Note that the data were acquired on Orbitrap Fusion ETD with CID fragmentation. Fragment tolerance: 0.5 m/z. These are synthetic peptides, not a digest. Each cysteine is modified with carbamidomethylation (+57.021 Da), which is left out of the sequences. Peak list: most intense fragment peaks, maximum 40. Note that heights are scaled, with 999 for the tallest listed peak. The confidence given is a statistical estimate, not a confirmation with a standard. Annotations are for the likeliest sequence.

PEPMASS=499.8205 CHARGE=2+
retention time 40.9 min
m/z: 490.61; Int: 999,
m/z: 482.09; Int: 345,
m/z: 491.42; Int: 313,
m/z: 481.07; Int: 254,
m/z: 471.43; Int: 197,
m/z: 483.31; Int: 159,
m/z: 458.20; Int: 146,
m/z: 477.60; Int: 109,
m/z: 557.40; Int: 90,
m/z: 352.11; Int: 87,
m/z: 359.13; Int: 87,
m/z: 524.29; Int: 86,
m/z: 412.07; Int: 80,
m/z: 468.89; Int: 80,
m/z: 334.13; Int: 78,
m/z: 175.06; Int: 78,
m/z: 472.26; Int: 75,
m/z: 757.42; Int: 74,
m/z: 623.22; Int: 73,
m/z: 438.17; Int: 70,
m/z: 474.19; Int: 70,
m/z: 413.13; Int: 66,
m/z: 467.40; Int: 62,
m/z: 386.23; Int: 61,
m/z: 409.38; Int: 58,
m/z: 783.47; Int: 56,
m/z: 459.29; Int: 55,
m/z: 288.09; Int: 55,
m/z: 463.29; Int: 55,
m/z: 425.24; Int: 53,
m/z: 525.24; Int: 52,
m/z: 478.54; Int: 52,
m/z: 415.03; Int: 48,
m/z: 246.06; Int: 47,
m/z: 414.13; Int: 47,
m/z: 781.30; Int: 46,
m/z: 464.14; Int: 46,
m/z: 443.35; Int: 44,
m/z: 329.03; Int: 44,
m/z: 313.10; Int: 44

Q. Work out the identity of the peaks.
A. 175.06 is y1, 246.06 is y2, 359.13 is y3, 458.20 is y4, 557.40 is y5, 757.42 is y7, 329.03 is b3, 425.24 is b4-NH3, 524.29 is b5-NH3, 623.22 is b6-NH3, 490.61 is p-H2O 2+, 459.29 is y4 isotope

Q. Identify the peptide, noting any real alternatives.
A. QLSLVVIAR (prob. 0.99)

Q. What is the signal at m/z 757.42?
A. The signal at m/z 757.42 corresponds to y7, namely the last 7 residues (SLVVIAR), charge 1+.

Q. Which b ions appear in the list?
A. b3.

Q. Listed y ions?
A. y1, y2, y3, y4, y5 and y7.

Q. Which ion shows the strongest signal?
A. The ion at m/z 490.61 is p-H2O 2+, corresponding to the whole peptide after loss of water.